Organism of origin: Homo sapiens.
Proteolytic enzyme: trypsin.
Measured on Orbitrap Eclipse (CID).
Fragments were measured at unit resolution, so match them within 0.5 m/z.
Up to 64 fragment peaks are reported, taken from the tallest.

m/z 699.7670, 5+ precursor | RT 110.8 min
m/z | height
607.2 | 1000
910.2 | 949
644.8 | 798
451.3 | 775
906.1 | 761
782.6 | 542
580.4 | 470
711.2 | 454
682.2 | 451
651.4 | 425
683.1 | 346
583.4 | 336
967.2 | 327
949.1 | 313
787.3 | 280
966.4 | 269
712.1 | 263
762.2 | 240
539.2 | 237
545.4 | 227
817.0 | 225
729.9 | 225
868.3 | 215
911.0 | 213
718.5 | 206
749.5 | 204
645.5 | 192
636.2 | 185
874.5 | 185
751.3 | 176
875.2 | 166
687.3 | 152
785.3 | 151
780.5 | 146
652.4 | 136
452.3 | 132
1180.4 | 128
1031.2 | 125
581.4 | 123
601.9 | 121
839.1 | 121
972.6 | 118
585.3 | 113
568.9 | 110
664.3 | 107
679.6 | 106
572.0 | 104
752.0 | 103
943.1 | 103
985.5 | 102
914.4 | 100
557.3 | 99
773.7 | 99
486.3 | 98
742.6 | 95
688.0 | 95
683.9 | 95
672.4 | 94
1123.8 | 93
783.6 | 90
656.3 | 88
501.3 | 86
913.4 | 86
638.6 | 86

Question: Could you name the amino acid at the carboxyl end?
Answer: Lysine [K].

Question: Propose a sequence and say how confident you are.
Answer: (tmtpro)-EK(tmtpro)EFEETMDALQADIDQLEAEK(tmtpro) - near certain, 99%

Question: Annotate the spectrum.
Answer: {"y1": 451.3, "y2": 580.4, "y3": 651.4, "y4": 780.5, "y10²⁺": 718.5, "y11²⁺": 782.6, "y12²⁺": 839.1, "b4²⁺": 572.0, "b8²⁺": 817.0, "b10²⁺": 910.2, "b11²⁺": 966.4, "b14²⁺": 1123.8, "b15²⁺": 1180.4, "y13²⁺ or b9²⁺": 874.5, "y1 13C": 452.3, "y2 13C": 581.4, "y3 13C": 652.4}

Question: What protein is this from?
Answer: Dynactin subunit 1 (DCTN1, Q14203), residues 1009 to 1030.